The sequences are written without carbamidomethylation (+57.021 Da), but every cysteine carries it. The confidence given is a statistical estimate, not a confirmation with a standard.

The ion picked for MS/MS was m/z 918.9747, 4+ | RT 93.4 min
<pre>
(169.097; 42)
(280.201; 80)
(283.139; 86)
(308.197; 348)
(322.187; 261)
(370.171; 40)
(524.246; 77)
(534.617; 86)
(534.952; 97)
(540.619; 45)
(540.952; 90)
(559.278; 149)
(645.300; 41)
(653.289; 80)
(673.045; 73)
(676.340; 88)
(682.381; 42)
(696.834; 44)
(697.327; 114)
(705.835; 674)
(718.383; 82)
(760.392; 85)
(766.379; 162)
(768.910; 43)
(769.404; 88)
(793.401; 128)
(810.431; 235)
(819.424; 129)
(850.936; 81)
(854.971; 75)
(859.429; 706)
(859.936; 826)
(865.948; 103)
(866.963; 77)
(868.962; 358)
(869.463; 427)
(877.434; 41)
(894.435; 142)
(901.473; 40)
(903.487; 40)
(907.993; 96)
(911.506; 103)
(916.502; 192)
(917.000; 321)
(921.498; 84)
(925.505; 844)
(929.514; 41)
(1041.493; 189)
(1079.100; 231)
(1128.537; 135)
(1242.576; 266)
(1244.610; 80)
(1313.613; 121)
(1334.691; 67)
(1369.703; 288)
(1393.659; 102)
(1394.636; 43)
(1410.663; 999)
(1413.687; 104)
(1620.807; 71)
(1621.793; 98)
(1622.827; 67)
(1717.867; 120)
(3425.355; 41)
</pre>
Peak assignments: 169.10 = int(PA), 283.14 = int(PAN), 308.20 = int(LPP), 322.19 = y2, 370.17 = int(PANS), 524.25 = y4, 645.30 = int(PANSFQ), 653.29 = y5, 696.83 = y12-H2O++, 697.33 = y12-NH3++, 705.84 = y12++, 766.38 = y6, 859.43 = y15++, 859.94 = y15++ iso1, 894.44 = y7, 1041.49 = y8, 1128.54 = y9, 1242.58 = y10, 1313.61 = y11, 1393.66 = y12-NH3, 1410.66 = y12, 1620.81 = y14, 1717.87 = y15
Best hit: [Acetyl]-M[Oxidation]PIEIEQKPAQFATTVLPPIPANSFQLESDFR
Chance of being right: 90%
Mods: acetylation on the N-terminus and oxidation on M1
Formula: C167H258N40O51S
Precursor mass error: +4.1 ppm
Backbone bonds with an ion: 12 of 31
From protein: RNA polymerase II-associated protein 3 (RPAP3, Q9H6T3)
Species: Homo sapiens
Measured neutral mass: 3671.870 Da
Residues the ladder does not order: M1-L17, P19-I20, S29-D30, F31-R32

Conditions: Organism: Homo sapiens. Experimental condition: strain: NB4; material: cells; medium: RPMI-1640; method: label-free nanoLC-MS/MS, Q Exactive, Top10 HCD. Digestion: trypsin. Fragmented using HCD.